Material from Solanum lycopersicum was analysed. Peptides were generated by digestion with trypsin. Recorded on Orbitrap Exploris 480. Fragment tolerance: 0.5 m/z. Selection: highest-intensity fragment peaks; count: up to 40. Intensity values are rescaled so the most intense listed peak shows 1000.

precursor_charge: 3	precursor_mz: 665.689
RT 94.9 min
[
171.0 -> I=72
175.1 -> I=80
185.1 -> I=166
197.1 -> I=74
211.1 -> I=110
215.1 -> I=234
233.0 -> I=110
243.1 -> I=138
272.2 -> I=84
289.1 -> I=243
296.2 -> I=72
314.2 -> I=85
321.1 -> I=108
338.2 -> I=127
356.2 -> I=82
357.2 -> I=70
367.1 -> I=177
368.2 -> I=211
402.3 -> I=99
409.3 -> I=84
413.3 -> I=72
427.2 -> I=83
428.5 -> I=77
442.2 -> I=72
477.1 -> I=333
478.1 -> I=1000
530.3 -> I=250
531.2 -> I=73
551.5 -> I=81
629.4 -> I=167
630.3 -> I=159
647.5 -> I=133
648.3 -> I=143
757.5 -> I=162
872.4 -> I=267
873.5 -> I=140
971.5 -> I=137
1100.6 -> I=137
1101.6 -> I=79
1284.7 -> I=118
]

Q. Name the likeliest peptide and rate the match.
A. ELIAVANPSEVDQVQLNR
Confidence: 99%
Next best: none

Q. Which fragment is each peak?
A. {"y1": 175.1, "y2": 289.1, "y3": 402.3, "y4": 530.3, "y5": 629.4, "y6": 757.5, "y7": 872.4, "y8": 971.5, "y9": 1100.6, "y11": 1284.7, "b2": 243.1, "b3": 356.2, "b4": 427.2, "y2-NH3": 272.2, "b3-H2O": 338.2, "b4-H2O": 409.3, "a2": 215.1, "y4 M+1": 531.2, "y7 M+1": 873.5, "y9 M+1": 1101.6}

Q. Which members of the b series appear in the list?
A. b2, b3 and b4.

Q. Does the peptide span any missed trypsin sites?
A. No.

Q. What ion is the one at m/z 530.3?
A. That's y4 at m/z 530.3, in other words the last 4 residues (QLNR), charge 1+.